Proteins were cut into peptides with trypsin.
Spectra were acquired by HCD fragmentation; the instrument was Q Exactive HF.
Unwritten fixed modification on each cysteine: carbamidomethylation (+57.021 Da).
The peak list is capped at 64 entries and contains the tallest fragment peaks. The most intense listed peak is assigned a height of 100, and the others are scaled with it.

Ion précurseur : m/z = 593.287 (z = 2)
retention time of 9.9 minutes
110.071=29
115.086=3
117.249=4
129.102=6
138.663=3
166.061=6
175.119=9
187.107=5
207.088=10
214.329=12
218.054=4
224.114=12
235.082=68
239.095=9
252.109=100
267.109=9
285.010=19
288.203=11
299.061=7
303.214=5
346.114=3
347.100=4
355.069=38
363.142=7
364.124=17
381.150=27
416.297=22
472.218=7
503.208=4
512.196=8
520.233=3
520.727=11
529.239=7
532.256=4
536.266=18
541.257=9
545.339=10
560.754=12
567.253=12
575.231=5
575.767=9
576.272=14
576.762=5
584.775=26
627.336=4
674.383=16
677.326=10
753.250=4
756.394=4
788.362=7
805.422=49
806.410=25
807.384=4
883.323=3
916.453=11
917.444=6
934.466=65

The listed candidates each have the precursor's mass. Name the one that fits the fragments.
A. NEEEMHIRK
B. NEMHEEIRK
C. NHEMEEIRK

C.

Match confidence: 0.99
Annotation: 303.214 (y2 +RK) | 416.297 (y3 +I) | 545.339 (y4 +E) | 674.383 (y5 +E) | 805.422 (y6 +M) | 934.466 (y7 +E) | 536.266 (y8^2 +H) | 252.109 (b2 +NH) | 381.150 (b3 +E) | 512.196 (b4 +M) | 520.233 (b8^2) | 129.102 (y1-H2O) | 916.453 (y7-H2O) | 917.444 (y7-NH3) | 235.082 (b2-NH3) | 363.142 (b3-H2O) | 364.124 (b3-NH3) | 753.250 (b6-NH3) | 224.114 (a2) | 584.775 (precursor-NH3^2) | 267.109 (int(HE)) | 110.071 (immonium H)